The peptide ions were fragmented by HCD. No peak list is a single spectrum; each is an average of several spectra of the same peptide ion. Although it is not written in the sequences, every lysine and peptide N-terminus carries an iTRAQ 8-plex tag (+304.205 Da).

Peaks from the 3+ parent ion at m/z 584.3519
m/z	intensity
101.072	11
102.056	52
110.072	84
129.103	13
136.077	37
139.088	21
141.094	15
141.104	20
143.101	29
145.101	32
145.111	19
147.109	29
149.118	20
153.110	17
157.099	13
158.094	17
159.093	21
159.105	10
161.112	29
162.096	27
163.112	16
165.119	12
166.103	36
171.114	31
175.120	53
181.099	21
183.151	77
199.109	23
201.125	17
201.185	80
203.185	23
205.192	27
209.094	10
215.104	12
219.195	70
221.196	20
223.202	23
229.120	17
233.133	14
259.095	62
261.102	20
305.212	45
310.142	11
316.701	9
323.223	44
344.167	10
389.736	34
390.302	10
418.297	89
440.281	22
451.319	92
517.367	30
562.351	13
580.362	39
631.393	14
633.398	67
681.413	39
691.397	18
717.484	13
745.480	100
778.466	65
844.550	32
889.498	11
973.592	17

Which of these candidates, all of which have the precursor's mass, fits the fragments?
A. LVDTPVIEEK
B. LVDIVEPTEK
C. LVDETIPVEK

B
Matched b and y ions by option: 4 for A, 10 for B and 4 for C.

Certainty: 99%
Assignments: E immonium = 102.056, intact tag = 305.212, y4^2 = 389.736, a1 = 390.302, b1 = 418.297, y1 = 451.319, b2 = 517.367, y2-18 = 562.351, y2 = 580.362, y3 = 681.413, a4 = 717.484, b4 = 745.480, y4 = 778.466, b5 = 844.550, y5-18 = 889.498, b6 = 973.592